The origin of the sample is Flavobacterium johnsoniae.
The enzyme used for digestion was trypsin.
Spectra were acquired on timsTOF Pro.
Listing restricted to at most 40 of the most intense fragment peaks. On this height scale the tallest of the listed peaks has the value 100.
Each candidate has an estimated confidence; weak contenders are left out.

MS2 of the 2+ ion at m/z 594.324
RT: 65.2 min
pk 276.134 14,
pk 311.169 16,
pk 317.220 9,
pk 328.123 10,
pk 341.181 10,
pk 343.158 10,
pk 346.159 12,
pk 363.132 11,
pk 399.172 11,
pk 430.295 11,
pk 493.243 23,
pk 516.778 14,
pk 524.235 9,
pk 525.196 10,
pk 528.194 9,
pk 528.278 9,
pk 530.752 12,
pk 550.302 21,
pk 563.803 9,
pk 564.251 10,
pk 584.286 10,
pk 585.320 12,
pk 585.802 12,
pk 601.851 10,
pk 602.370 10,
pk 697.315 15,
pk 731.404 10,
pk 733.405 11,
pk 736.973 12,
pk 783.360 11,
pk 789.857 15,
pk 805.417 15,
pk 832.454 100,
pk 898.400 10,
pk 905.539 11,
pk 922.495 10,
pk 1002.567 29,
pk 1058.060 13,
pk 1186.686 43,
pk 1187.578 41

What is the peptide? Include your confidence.
ANGLTQ(deam)WVGIK (almost certain, 99%)

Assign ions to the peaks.
  317.220 y3
  585.320 prec-H2O++
  602.370 y5
  832.454 y7
  1002.567 y9

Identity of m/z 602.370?
The peak at m/z 602.370 is y5: the last 5 residues (WVGIK), charge 1+.

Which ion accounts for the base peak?
What appears at m/z 832.454 is y7, namely the last 7 residues (TQWVGIK), charge 1+.